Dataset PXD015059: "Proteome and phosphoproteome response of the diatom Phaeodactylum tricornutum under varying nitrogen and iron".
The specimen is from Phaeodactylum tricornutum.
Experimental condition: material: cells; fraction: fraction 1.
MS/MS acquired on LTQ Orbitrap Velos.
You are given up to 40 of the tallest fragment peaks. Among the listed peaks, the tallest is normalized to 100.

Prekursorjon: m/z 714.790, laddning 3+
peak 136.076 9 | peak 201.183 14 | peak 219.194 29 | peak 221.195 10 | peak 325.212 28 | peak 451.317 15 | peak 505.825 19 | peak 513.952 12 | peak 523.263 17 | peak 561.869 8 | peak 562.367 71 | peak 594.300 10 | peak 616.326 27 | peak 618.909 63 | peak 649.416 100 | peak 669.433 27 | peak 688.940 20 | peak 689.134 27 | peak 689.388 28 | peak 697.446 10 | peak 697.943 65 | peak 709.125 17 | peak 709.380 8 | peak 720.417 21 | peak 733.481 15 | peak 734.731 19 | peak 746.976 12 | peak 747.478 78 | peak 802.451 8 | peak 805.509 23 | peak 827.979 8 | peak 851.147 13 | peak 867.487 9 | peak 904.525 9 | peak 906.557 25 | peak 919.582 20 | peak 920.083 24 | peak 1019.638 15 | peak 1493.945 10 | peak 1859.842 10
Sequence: [+304.2054]-K[+304.2054]SSVIITGVPTK[+304.2054], 99%
Modified residues: an iTRAQ 8-plex tag on the N-terminus, an iTRAQ 8-plex tag on K1 and an iTRAQ 8-plex tag on K12
Formula: C76[13C]21H172N23[15N]3O26
Monoisotopic mass: 2141.3552 Da
Matched intensity: 59%
Precursor neutral mass: 2141.348 Da
Stretches of unproven order: K1-V4, P10-T11
Marked peaks: y(3)²⁺ (325.212), y(1) (451.317), b(4)²⁺ (505.825), b(5)²⁺ (562.367), b(6)²⁺ (618.909), y(3) (649.416), b(7)²⁺ (669.433), b(8)-H2O²⁺ (688.940), b(8)²⁺ (697.943), b(9)²⁺ (747.478), y(5) (805.509), y(6) (906.557), y(7) (1019.638), b(9) (1493.945)